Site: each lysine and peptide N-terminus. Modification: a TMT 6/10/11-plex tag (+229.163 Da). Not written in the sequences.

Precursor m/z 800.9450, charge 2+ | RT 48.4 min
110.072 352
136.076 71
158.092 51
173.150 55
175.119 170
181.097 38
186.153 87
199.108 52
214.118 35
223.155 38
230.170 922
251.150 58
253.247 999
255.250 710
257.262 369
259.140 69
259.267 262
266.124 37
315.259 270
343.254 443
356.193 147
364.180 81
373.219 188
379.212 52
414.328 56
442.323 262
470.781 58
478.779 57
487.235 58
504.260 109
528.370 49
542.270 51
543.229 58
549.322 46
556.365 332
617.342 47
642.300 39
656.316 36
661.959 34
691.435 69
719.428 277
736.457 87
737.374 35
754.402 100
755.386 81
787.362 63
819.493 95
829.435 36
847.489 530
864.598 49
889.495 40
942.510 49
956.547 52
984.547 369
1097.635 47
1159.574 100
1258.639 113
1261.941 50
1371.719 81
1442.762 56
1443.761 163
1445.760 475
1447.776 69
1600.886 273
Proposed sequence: LVNYQHLMPTR (0.99)
Mods: only the fixed ones | Error: -0.2 ppm | Share of listed intensity explained: 60% | Observed mass: 1599.875 Da | Residues the ladder does not order: P9-T10
Fragment ions:
175.119  y1+ +R
373.219  y3+ +PT
504.260  y4+ +M
617.342  y5+ +L
754.402  y6+ +H
1159.574  y9+ +NYQ
1258.639  y10+ +V
343.254  b1+ +L
442.323  b2+ +V
556.365  b3+ +N
719.428  b4+ +Y
847.489  b5+ +Q
984.547  b6+ +H
1097.635  b7+ +L
549.322  b7++
158.092  y1-NH3+
259.140  y2-NH3+
356.193  y3-NH3+
487.235  y4-NH3+
737.374  y6-NH3+
315.259  a1+
414.328  a2+
528.370  a3+
691.435  a4+
819.493  a5+
956.547  a6+
1600.886  parent+
181.097  int. PT-H2O
199.108  int. PT
214.118  int. VN
223.155  int. HL-CO
251.150  int. HL
266.124  int. QH
379.212  int. QHL
542.270  int. YQHL
543.229  int. NYQH
110.072  immonium H
136.076  immonium Y
230.170  cleaved tag

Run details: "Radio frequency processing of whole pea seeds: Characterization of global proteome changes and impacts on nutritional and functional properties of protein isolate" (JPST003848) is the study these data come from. Derived from Lathyrus oleraceus subsp. oleraceus. The sample: material: seed protein isolate. The digesting enzyme was trypsin. Spectra were acquired on Q Exactive.